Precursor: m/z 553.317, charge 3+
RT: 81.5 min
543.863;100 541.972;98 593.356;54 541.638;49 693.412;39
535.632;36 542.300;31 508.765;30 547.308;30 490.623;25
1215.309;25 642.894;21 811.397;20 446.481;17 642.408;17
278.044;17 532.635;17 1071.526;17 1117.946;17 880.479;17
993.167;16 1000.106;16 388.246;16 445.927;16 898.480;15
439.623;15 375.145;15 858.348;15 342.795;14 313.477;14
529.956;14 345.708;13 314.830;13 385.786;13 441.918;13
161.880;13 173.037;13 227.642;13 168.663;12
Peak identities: [(642.408, "y6"), (593.356, "y11²⁺"), (642.894, "y12²⁺"), (693.412, "y13²⁺"), (508.765, "b10²⁺"), (547.308, "prec-H2O³⁺")]
Best match: NGTTVHVGIHPSKVVI - 90%
Modifications: none
Elemental formula: C74H124N22O21
Explained intensity: 20%
Bond coverage: 4 of 15
Measured neutral mass: 1656.929 Da
Order not shown by the fragments: N1-T3, H6-H10, P11-I16

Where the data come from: The sample material stems from Homo sapiens. Experimental condition: material: peripheral blood mononuclear cells; clinical group: acute myeloid leukemia; extract: HLA-bound peptides (immunoprecipitation). Protease: none. MS/MS fragmentation: CID.